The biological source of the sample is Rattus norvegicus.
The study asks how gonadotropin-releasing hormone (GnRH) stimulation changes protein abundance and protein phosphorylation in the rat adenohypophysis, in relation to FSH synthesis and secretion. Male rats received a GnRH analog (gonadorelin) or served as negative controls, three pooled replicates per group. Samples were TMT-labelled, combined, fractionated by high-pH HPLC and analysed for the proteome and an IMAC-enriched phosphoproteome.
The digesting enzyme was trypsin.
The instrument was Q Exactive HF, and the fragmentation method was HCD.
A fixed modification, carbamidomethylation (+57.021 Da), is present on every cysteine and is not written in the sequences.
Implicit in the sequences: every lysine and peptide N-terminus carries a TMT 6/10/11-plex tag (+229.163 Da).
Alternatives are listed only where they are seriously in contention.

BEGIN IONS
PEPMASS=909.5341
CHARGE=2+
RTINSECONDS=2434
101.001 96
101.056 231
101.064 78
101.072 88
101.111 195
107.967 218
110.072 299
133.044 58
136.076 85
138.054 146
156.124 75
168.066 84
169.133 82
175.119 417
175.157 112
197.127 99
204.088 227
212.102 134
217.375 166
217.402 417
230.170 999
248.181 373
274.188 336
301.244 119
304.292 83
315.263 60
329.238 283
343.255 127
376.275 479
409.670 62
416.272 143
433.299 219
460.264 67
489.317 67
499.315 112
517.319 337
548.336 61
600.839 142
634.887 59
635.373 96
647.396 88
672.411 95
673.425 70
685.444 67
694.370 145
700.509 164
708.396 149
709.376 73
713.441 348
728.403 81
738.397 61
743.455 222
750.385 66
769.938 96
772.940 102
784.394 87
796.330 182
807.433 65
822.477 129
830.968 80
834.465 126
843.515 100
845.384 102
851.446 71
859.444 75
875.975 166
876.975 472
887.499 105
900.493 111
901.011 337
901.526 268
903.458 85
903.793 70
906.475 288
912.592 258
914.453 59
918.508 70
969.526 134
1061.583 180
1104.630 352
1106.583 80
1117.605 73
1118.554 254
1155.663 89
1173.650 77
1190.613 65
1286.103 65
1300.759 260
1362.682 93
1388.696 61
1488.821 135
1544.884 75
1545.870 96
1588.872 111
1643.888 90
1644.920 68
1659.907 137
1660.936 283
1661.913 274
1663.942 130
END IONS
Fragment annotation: 175.119 [y1 +R], 274.188 [y2 +V], 906.475 [y7], 1118.554 [y9 +PD], 738.397 [y10++ +K], 343.255 [b1 +I], 700.509 [b2 +K], 912.592 [b4 +PD], 1155.663 [b6 +NE], 634.887 [b7++ +L], 1544.884 [b9 +FE], 772.940 [b9++], 822.477 [b10++ +V], 315.263 [a1], 901.011 [precursor-NH3++], 230.170 [intact tag]
Assignment: IKPDNELFEVR
Confidence: 98%
Chemical formula: C77[13C]8H138N18[15N]2O23; Calculated monoisotopic mass: 1817.0453 Da; Share of listed intensity explained: 24%; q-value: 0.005; Protein match: Golgin subfamily A member 1 (Golga1, A6JEW1); Organism: Rattus norvegicus; Order not fixed by the main ion series: P3-D4, N5-E6, F8-E9